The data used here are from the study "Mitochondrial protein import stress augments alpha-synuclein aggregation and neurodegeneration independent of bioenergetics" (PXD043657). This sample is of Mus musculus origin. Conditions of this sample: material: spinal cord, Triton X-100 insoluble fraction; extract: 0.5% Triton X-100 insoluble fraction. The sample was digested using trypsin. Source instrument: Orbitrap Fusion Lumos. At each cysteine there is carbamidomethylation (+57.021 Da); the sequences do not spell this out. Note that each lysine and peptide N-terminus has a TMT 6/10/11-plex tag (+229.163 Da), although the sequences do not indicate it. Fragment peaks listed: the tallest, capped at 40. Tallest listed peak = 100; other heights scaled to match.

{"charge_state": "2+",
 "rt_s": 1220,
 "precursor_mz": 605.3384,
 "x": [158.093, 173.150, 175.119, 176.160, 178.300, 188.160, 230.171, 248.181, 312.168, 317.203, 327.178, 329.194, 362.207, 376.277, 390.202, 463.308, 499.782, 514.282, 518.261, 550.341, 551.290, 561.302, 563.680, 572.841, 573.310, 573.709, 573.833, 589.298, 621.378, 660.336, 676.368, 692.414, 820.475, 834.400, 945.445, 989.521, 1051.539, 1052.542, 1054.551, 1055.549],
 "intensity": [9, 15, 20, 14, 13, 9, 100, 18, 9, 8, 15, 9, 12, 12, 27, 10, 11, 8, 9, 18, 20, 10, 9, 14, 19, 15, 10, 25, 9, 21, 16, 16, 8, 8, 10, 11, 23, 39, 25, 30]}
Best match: CQAASSK 99%
Elemental formula: C44[13C]8H90N12[15N]2O16S
Calculated monoisotopic mass: 1208.6589 Da
Explained intensity: 42%
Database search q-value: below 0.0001
Species: Mus musculus
Fragment ions: 230.17: cleaved tag; 362.21: a1; 376.28: y1; 390.20: b1; 463.31: y2; 518.26: b2; 550.34: y3; 561.30: a3; 589.30: b3; 621.38: y4; 660.34: b4; 692.41: y5; 820.48: y6; 834.40: b6